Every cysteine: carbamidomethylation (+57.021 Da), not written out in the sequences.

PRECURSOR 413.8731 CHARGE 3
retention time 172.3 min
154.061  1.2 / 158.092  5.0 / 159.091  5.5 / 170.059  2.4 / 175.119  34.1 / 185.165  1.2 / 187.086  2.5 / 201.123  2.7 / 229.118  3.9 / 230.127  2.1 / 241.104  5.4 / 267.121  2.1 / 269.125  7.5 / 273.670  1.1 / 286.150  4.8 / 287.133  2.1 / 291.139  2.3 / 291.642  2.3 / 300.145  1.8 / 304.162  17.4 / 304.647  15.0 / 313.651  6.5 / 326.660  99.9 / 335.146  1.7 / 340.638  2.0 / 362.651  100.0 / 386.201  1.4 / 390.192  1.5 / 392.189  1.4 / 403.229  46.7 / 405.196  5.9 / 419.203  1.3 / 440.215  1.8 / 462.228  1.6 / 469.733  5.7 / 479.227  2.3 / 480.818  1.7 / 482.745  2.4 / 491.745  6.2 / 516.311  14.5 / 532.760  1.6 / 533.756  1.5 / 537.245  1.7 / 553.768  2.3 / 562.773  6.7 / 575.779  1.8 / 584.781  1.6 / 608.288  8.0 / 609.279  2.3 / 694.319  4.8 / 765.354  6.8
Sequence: AWTLVDIVER and a calcium ion in place of two protons (+37.947 Da), position not fixed by the fragments
Estimated confidence: 0.90
Could also be: n/a
From protein: Small ribosomal subunit protein uS17 (rpsQ, Q9HWE4)
Residues: 75-84
Measured neutral mass: 1238.597 Da
Marked peaks: 158.092 y1-NH3, 159.091 immonium W, 175.119 y1, 230.127 a2, 286.150 y2-H2O, 287.133 y2-NH3, 304.162 y2, 335.146 y5++, 386.201 y3-NH3, 390.192 y9+++, 403.229 y3, 482.745 y8-H2O++, 491.745 y8++, 516.311 y4, 575.779 y9-H2O++, 584.781 y9++

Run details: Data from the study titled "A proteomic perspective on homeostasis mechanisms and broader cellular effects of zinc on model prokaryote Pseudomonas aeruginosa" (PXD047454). The material is from Pseudomonas aeruginosa PAO1. Sample conditions: material: cells; medium: M9 minimal medium; time: 16 h (mid-log phase). Digestion: trypsin. MS used: Q Exactive.